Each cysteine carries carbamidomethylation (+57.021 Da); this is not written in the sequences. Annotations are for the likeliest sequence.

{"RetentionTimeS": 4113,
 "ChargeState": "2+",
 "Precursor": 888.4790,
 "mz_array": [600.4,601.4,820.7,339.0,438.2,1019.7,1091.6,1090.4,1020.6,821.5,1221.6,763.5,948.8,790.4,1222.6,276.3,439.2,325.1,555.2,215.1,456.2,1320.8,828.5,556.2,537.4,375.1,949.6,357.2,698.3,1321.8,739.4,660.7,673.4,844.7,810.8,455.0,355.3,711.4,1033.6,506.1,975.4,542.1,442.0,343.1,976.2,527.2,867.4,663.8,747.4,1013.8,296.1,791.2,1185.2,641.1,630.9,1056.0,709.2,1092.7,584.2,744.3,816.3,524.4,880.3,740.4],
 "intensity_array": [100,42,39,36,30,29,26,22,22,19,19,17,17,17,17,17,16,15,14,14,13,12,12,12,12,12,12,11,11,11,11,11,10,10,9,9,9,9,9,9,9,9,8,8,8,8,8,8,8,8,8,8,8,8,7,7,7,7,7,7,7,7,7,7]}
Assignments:
  276.3 y2 +TR
  375.1 y3 +V
  600.4 y6 +PGA
  763.5 y7 +Y
  820.7 y8 +G
  948.8 y9 +Q
  1019.7 y10 +A
  1090.4 y11 +A
  1221.6 y12 +M
  1320.8 y13 +V
  357.2 b4
  456.2 b5 +V
  555.2 b6 +V
  828.5 b9 +MAA
  1013.8 b11 +QG
  339.0 b4-18
  438.2 b5-18
  537.4 b6-18
  739.4 b8-18
  601.4 y6+i
  740.4 b8-18+i
  821.5 y8+i
  949.6 y9+i
  1020.6 y10+i
  1222.6 y12+i
  1321.8 y13+i
Peptide matches: {"AALTVVMAAQGYPGAVTR": 0.99}
Molecular formula: C78H130N22O23S
Intensity explained: 60%
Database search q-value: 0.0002
From protein: Phosphoribosylamine--glycine ligase (purD, A0AAX3WDQ7)
Protein's organism: Methylorubrum extorquens
Measured neutral mass: 1774.943 Da
Stretches of unproven order: A1-T4, P13-A15, T17-R18

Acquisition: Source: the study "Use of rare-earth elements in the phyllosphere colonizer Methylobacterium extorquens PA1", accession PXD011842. Derived from Methylorubrum extorquens PA1. Recorded for this sample: strain: PA1; material: bacterial cells. Protease: trypsin. Peptides were fragmented with HCD and the spectra were recorded on Orbitrap Fusion. Expect fragment mass errors of up to 0.5 m/z.